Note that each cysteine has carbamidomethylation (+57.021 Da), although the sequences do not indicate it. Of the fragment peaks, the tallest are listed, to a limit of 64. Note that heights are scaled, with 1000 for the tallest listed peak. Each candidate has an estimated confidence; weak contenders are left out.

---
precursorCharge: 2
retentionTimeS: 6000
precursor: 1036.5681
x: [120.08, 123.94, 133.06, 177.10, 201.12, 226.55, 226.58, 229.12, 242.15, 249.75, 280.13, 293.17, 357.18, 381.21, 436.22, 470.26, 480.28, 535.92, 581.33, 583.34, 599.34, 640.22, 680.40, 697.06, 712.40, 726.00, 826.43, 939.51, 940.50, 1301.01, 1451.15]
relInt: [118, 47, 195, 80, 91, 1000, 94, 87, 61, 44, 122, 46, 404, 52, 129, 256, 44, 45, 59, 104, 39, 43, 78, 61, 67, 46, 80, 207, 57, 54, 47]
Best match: DIQIIENIPTLSVTVVGFN
Conf.: 99%
PTMs: none
Calculated monoisotopic mass: 2071.1201 Da
Share of listed intensity explained: 49%
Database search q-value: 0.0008
Measured neutral mass: 2071.122 Da
Peptide ends: one end was not made by the enzyme
Interpreted peaks: b3 357.18; b4 470.26; b8 939.51; y1 133.06; y4 436.22; y2 280.13; immonium F 120.08; b5 583.34; a2 201.12; b2 229.12; b7 826.43; internal-IQ 242.15; internal-PTLSVT 599.34

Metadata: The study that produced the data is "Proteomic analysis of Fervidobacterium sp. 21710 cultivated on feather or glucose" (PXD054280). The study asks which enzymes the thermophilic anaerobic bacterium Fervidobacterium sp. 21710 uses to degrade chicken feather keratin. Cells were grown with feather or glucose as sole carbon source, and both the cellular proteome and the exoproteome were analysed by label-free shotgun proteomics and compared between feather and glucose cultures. The proteins had been digested by trypsin. Acquired on Orbitrap Exploris 480.